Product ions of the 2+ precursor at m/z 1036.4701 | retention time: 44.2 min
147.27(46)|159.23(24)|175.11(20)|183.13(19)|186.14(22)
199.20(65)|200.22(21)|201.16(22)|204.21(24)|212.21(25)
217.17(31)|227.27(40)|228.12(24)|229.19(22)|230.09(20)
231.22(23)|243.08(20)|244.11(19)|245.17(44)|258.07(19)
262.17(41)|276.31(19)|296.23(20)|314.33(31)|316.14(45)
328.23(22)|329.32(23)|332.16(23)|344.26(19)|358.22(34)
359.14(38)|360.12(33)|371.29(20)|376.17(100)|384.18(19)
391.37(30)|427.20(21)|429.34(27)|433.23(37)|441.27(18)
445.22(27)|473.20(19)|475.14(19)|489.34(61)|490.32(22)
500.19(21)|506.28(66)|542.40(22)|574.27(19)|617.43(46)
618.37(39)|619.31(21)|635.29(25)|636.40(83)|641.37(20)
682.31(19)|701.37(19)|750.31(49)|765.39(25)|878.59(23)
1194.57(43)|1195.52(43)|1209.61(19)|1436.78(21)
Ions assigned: y1 (147.27); y2-NH3 (245.17); y2 (262.17); b2 (276.31); y3-H2O (358.22); y3 (376.17); b3 (391.37); y4 (489.34); y4 isotope (490.32); b4 (506.28); b5 (635.29); y5 (636.40); b6 (750.31); y6 (765.39); y7 (878.59); b10 (1194.57); y10 (1209.61); b12 (1436.78)
Peptide matches:
1) KFDDEDITDDIEFLNDK, very strong, 99%
PTMs: none
Precursor mass error: -0.6 ppm
Protein match: V-type proton ATPase subunit H isoform X1 (409055, A0A7M7GF80)
Organism: Apis mellifera
Order not shown by the fragments: K1-F2, T8-D10

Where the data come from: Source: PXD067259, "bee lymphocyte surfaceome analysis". The sample analysed here came from Apis mellifera. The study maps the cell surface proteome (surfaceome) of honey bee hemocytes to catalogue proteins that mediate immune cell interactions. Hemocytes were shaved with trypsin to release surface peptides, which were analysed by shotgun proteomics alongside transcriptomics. Sample details: material: hemocytes; extract: cell-surface tryptic shaving peptides. The proteins had been digested by trypsin. Measured on Orbitrap Exploris 240 (HCD). Fragment tolerance: 0.5 m/z.